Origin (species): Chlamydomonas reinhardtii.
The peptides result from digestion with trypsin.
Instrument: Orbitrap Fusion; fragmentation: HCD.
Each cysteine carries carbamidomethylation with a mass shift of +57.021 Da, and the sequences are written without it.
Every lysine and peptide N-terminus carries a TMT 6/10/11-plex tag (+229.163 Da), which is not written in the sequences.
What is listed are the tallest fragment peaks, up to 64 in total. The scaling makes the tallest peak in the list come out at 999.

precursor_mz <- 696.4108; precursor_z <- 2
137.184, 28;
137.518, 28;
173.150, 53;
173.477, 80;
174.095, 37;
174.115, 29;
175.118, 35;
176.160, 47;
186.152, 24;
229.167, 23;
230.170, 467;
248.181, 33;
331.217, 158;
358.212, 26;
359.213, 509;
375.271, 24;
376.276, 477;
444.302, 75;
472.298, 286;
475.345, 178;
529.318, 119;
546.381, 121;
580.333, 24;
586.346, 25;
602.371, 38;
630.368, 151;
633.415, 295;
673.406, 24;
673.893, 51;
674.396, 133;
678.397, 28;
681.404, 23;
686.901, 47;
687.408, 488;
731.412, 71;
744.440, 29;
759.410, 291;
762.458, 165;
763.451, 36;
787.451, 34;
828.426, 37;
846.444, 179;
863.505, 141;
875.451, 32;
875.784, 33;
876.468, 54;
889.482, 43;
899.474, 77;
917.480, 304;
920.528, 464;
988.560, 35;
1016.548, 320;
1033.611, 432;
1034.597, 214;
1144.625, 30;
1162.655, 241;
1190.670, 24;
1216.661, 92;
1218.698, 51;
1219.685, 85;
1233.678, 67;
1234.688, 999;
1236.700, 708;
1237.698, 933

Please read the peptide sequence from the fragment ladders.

The uncharged mass of the precursor at m/z 696.4108 (2+) is 1390.807 Da.

We read the y series from the C-terminus, starting from water plus a proton (19.018):
y1 376.276: +357.258 = K(+229.16)
y2 475.345: +99.069 = V
y3 546.381: +71.036 = A
y4 633.415: +87.034 = S
y5 762.458: +129.043 = E
y6 863.505: +101.047 = T
y7 920.528: +57.023 = G
y8 1033.611: +113.083 = L/I
Step from the last y ion to MH+: 358.20 = E with the terminal +229.16

The b-ion series, read from the N-terminus, with a start of 1.007 (one proton):
b1 359.213: +358.206 = E with the terminal +229.16
b2 472.298: +113.085 = L/I
b3 529.318: +57.020 = G
b4 630.368: +101.050 = T
b5 759.410: +129.042 = E
b6 846.444: +87.034 = S
b7 917.480: +71.036 = A
b8 1016.548: +99.068 = V
The last b ion falls 357.26 short of MH+ minus water, which corresponds to K(+229.16)

The match is ELGTESAVK (calculated mass 1390.807 Da). The ladders do not distinguish L from I.

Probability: 0.99
Labelled peaks: 230.17 = tag ion; 331.22 = a1; 359.21 = b1; 376.28 = y1; 444.30 = a2; 472.30 = b2; 475.35 = y2; 529.32 = b3; 546.38 = y3; 602.37 = a4; 630.37 = b4; 633.42 = y4; 687.41 = precursor-H2O²⁺; 731.41 = a5; 744.44 = y5-H2O; 759.41 = b5; 762.46 = y5; 828.43 = b6-H2O; 846.44 = b6; 863.51 = y6; 889.48 = a7; 899.47 = b7-H2O; 917.48 = b7; 920.53 = y7; 1016.55 = b8; 1033.61 = y8